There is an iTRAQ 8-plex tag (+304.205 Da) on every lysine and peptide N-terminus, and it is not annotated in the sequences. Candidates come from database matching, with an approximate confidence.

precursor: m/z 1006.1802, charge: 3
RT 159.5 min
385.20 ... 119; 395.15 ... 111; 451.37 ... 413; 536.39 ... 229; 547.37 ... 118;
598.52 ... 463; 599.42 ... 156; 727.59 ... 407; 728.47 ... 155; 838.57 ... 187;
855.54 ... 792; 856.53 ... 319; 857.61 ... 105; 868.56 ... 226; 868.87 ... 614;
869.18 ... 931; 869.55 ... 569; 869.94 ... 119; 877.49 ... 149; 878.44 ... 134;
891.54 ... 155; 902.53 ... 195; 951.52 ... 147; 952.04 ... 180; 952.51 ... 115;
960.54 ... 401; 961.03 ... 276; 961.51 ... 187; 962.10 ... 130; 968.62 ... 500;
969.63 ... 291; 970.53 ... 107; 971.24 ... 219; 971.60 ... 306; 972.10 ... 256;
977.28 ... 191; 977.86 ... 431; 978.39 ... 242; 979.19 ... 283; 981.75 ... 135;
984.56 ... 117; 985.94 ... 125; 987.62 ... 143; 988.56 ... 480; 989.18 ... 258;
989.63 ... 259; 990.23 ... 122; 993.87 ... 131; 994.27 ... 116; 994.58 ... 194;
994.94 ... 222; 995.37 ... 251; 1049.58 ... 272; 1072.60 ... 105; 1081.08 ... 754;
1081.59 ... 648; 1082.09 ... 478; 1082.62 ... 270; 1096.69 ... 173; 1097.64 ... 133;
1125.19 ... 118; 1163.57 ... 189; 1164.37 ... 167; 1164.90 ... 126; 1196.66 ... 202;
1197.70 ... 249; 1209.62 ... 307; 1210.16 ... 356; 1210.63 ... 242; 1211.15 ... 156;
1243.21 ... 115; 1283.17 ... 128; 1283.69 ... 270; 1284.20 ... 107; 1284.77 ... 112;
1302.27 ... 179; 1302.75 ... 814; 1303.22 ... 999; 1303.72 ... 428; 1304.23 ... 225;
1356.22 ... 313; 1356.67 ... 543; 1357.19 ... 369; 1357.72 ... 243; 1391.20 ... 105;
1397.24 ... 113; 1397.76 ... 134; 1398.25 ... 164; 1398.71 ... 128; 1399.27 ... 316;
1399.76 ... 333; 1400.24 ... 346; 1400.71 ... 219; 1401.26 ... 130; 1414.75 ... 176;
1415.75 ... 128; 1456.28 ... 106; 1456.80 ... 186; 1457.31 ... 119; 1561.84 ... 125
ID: LEGGSSN[Deamidated]VFSMFEQTQIQEFK selected as M+1
How sure: likely
Close rivals: LEGGSSN[Deamidated]VFSMFEQ[Deamidated]TQIQEFK (unlikely)
Fragment annotation (best match): 855.54 y4 | 1081.08 b17++ | 968.62 y5 | 598.52 y2 | 451.37 y1 | 727.59 y3 | 960.54 b15++ | 856.53 y4 isotope | 1209.62 b19++ | 969.63 y5 isotope | 1049.58 b8 | 1283.69 b10 | 1197.70 y7 | 1196.66 b9 | 1414.75 b11 | 1096.69 y6 | 599.42 y2 isotope | 728.47 y3 isotope | 951.52 b15-H2O++ or y5-NH3 | 1097.64 y6 isotope | 1283.17 b20++ | 1415.75 b11 isotope | 1561.84 b12 | 547.37 b2

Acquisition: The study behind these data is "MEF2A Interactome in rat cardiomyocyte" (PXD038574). Source organism: Rattus norvegicus. Sample conditions: strain: Sprague Dawley; material: primary neonatal cardiomyocytes; treatment: anti-Flag immunoprecipitation; medium: DMEM/F12 with 10% fetal bovine serum; mixed conditions: 3 Flag-MEF2A transfected and 3 non-transfected control IPs. Digested with trypsin. Tandem mass spectra were obtained on Orbitrap Fusion by means of CID fragmentation. Expect fragment mass errors of up to 0.5 m/z.